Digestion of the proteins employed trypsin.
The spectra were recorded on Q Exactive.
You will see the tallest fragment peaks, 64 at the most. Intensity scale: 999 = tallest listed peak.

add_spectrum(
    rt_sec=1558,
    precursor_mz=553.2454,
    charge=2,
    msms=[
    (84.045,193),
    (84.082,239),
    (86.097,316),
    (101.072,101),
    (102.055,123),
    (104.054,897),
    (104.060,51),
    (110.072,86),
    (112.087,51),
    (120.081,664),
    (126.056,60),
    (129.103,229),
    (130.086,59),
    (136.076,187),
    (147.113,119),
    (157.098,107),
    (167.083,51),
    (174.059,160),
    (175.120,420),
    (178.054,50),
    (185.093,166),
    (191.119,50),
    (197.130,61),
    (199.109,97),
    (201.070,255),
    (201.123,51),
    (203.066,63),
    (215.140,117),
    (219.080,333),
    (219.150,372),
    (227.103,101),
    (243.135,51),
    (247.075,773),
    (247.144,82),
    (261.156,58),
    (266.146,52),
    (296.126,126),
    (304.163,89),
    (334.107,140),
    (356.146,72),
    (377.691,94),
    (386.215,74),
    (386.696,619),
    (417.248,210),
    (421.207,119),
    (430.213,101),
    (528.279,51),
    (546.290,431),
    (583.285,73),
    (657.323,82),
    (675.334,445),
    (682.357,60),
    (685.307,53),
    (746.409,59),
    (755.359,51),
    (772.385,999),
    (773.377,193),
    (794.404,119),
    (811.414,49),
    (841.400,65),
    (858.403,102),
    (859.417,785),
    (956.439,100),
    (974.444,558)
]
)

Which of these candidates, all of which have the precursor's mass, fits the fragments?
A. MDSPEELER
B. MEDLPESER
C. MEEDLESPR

A (MDSPEELER).

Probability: 99%
Peak labels: 772.385 y6 | 104.054 M immonium | 859.417 y7 | 247.075 b2 | 386.696 y6²⁺ | 974.444 y8 | 675.334 y5 | 546.290 y4 | 175.120 y1 | 219.080 a2 | 86.097 L/I immonium | 417.248 y3 | 84.045 E-H2O immonium | 185.093 SP internal | 334.107 b3 | 102.055 E immonium | 421.207 y7-H2O²⁺ | 215.140 EL-CO internal | 157.098 SP-CO internal | 430.213 y7²⁺ | 227.103 PE internal | 956.439 y8-H2O | 199.109 PE-CO internal | 377.691 y6-H2O²⁺ | 304.163 y2 | 657.323 y5-H2O | 356.146 PEE internal | 841.400 y7-H2O | 203.066 DS internal | 167.083 SP-H2O internal | 243.135 EL internal | 112.087 R-NH3 immonium | 755.359 y6-NH3 | 528.279 y4-H2O